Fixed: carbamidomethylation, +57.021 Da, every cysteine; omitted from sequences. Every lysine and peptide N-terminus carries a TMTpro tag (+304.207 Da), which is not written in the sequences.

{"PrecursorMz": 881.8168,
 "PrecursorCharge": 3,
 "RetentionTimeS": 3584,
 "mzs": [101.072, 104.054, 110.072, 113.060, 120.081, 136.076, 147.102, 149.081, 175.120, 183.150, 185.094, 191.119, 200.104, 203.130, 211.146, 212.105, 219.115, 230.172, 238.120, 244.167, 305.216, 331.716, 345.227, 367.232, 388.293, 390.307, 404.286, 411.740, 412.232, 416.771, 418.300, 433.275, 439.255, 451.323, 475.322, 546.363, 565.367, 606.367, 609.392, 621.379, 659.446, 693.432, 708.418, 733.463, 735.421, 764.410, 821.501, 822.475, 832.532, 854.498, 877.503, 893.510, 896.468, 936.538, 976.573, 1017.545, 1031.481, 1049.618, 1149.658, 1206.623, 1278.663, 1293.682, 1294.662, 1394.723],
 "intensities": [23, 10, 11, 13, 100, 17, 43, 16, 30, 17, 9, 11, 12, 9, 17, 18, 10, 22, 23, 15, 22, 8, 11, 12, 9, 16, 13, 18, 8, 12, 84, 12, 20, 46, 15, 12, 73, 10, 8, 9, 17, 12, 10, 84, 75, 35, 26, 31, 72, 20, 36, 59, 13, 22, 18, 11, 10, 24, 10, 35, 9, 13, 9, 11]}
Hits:
* LFPAVFAQATSPNVFQFELGR (prob. 99%)
Molecular formula: C119[13C]7H188N28[15N]2O32; Monoisotopic mass: 2642.4181 Da; Precursor error: +3.9 ppm; Bond coverage: 9 of 20; From protein: Ryanodine receptor 2 (Ryr2, E9Q401); Neutral mass: 2642.429 Da
Matched peaks: 175.120 -> y1, 345.227 -> y3, 896.468 -> y7, 1206.623 -> y10, 1394.723 -> y12, 418.300 -> b1, 565.367 -> b2, 733.463 -> b4, 832.532 -> b5, 390.307 -> a1, 101.072 -> Imm-Q, 120.081 -> Imm-F, 305.216 -> cleaved tag

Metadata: Taxon: Mus musculus. Recorded for this sample: material: medial prefrontal cortex. Proteolysis: trypsin. Measurements were performed with Orbitrap Fusion Lumos as the instrument.